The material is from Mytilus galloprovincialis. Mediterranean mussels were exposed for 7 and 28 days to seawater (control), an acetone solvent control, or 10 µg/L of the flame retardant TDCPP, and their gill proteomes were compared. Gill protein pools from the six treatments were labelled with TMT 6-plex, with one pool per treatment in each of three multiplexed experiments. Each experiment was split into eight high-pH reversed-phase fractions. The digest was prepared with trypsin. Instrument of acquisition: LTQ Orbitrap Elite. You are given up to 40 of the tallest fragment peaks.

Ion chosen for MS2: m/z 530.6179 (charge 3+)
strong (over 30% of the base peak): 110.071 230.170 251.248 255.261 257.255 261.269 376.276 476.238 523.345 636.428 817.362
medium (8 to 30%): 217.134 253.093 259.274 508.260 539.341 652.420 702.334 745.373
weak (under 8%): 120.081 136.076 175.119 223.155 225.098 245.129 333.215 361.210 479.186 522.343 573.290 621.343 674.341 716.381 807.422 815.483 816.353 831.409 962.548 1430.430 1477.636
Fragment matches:
376.276 y1 +K[+229.1629]
523.345 y2 +F
636.428 y3 +L
361.210 b1 +[+229.1629]-M
476.238 b2 +D
573.290 b3 +P
702.334 b4 +E
817.362 b5 +D
333.215 a1
674.341 a4
225.098 internal-DH-CO
253.093 internal-DH
479.186 internal-PEDH
110.071 imm H
120.081 imm F
230.170 cleaved tag
Call: [+229.1629]-MDPEDHLFK[+229.1629]
Assignment confidence: 99%
Other candidates: none
PTMs: a TMT 6/10/11-plex tag on the N-terminus and a TMT 6/10/11-plex tag on K9 | Monoisotopic mass: 1588.8325 Da | Mass error: -0.4 ppm | Share of listed intensity explained: 59% | Bond coverage: 8 of 8 | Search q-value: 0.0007 | Observed mass: 1588.832 Da | Residues the ladder does not order: none